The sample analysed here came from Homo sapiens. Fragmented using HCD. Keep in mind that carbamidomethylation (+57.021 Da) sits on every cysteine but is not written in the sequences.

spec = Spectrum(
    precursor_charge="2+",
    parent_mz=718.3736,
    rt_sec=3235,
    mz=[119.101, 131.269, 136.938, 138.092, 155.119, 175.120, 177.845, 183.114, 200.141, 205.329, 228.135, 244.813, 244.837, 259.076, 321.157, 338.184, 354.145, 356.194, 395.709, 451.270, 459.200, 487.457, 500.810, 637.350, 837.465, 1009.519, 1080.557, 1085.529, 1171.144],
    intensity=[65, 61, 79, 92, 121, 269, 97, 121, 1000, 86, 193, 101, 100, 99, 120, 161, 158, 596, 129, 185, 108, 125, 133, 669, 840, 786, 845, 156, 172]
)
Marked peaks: a2 200.141; y9 1080.557; y6 837.465; y8 1009.519; y4 637.350; b3 356.194; y1 175.120; b2 228.135; y3 451.270; y2 338.184; y2-NH3 321.157
Ranked matches: {"NLQAGDSIWIYR": 0.99}
Chemical formula: C65H98N18O19; Backbone bonds with an ion: 8 of 11; Order taken from the database: N1-L2, G5-D6, S7-I8